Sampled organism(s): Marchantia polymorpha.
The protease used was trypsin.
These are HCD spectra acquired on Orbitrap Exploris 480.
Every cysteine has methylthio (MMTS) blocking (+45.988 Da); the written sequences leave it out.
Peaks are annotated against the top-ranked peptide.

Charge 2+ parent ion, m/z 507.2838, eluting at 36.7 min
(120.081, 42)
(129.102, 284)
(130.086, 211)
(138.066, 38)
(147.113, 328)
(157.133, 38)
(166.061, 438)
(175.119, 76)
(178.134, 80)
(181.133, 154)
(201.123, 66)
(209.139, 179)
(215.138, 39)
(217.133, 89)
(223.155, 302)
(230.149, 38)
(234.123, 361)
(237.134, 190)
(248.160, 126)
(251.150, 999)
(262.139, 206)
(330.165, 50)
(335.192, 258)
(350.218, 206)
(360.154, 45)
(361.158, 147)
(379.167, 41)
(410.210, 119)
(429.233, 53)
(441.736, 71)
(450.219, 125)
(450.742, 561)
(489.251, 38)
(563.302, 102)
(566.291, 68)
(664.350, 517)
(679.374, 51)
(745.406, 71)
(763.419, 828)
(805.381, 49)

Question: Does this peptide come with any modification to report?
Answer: No.

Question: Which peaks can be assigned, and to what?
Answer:
- 147.113: y1
- 248.160: y2
- 335.192: y3
- 450.219: y4
- 563.302: y5
- 664.350: y6
- 763.419: y7
- 450.742: y8++
- 251.150: b2
- 350.218: b3
- 679.374: b6
- 129.102: y1-H2O
- 130.086: y1-NH3
- 230.149: y2-H2O
- 745.406: y7-H2O
- 441.736: y8-H2O++
- 217.133: b4-H2O++
- 223.155: a2
- 201.123: int. VT
- 209.139: int. HV-CO
- 215.138: int. TL
- 237.134: int. HV
- 330.165: int. TLD
- 429.233: int. VTLD

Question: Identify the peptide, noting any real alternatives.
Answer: LHVTLDSTK
P(correct): 0.99

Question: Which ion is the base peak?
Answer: m/z 251.150 represents b2, namely the first 2 residues (LH), charge 1+.

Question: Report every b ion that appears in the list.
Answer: b2, b3 and b6.

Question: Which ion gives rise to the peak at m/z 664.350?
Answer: Peak m/z 664.350 -> y6: the last 6 residues (TLDSTK), charge 1+.

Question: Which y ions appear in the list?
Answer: y1, y2, y3, y4, y5, y6, y7 and y8.